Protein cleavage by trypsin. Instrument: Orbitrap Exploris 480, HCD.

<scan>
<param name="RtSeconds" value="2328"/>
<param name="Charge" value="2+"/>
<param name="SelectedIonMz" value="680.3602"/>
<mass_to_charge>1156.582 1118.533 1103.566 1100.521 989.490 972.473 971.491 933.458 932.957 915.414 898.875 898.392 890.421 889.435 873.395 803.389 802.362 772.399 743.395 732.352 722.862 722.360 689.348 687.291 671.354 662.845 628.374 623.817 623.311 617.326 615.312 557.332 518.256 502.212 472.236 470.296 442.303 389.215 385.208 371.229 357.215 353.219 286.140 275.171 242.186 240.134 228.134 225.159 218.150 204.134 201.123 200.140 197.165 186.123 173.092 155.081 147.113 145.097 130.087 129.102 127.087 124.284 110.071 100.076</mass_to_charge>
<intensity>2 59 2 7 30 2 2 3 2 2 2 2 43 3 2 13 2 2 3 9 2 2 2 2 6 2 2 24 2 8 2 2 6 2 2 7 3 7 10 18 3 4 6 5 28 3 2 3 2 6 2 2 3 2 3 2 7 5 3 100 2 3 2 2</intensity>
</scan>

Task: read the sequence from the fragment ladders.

From precursor m/z 680.3602 and charge 2+, the neutral mass comes to 1358.706 Da.

y ions read from the C-terminal end; the starting point is water plus a proton (19.018):
y1 147.113: +128.095 = K
y2 204.134: +57.021 = G
y3 275.171: +71.037 = A
y4 389.215: +114.044 = N
y5 518.256: +129.041 = E
y6 617.326: +99.070 = V
y7 732.352: +115.026 = D
y8 803.389: +71.037 = A
y9 890.421: +87.032 = S
y10 989.490: +99.069 = V
y11 1118.533: +129.043 = E
Interval from the last y ion to the full peptide (MH+): 241.18 = a gap that fits K + L/I (order open)

b ions in order from the N-terminus, measured from a proton (1.007):
b2 242.186: +241.179 = a gap that fits K + L/I (order open)
b3 371.229: +129.043 = E
b4 470.296: +99.067 = V
b5 557.332: +87.036 = S
b? 743.395: +186.063 = a gap that fits W, or A + D, or E + G (order open)
b? 1156.582: +413.187 = a gap of unknown composition
Beyond the last b ion, up to the whole peptide (MH+, less water): 185.12 = a gap that fits G + K (order open)

Together the steps give {241.179}EVSADVENAGK, with each open stretch written as its mass.

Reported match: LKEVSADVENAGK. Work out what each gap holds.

- LK: calculated 241.179, observed 241.179
Whole peptide: calculated 1358.704 Da, measured 1358.706.

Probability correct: 99%
Explained peaks:
m/z 147.11: y1+
m/z 204.13: y2+
m/z 275.17: y3+
m/z 389.22: y4+
m/z 518.26: y5+
m/z 617.33: y6+
m/z 732.35: y7+
m/z 803.39: y8+
m/z 890.42: y9+
m/z 989.49: y10+
m/z 1118.53: y11+
m/z 623.82: y12++
m/z 242.19: b2+
m/z 371.23: b3+
m/z 470.30: b4+
m/z 557.33: b5+
m/z 743.40: b7+
m/z 1156.58: b11+
m/z 129.10: y1-H2O+
m/z 130.09: y1-NH3+
m/z 186.12: y2-H2O+
m/z 873.40: y9-NH3+
m/z 1100.52: y11-H2O+
m/z 225.16: b2-NH3+
m/z 353.22: b3-H2O+
m/z 442.30: a4+
m/z 671.35: precursor-H2O++
m/z 286.14: ADV internal
m/z 357.22: KEV internal